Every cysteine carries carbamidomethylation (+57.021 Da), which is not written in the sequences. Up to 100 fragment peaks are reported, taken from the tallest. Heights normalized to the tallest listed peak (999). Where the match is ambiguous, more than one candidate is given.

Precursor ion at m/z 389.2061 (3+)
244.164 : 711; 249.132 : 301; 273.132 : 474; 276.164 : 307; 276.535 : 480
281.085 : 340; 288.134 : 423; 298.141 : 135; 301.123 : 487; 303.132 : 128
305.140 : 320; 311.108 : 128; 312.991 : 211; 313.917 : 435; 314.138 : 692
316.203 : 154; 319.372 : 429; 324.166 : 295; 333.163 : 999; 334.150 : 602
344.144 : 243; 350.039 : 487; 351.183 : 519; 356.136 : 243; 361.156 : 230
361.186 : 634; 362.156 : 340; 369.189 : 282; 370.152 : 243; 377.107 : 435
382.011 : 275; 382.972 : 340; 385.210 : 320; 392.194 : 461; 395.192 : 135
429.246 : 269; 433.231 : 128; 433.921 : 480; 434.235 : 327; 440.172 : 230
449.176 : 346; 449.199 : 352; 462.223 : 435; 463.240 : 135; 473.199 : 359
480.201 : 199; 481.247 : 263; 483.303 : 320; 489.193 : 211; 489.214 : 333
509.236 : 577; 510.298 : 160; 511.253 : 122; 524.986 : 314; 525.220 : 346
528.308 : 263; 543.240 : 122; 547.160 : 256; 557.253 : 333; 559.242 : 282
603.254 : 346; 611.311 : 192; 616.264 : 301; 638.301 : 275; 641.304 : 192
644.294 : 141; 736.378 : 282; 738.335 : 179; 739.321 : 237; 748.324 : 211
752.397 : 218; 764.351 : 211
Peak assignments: 244.164: y2 | 369.189: b6++ | 429.246: y4 | 528.308: y5 | 638.301: b5 | 752.397: y7
Likeliest peptide: IYHSHVNAPK [more likely than not]
Neutral mass: 1164.596 Da

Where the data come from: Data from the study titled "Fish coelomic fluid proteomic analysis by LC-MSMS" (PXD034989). Protein digestion was performed with trypsin. The instrument was timsTOF Pro.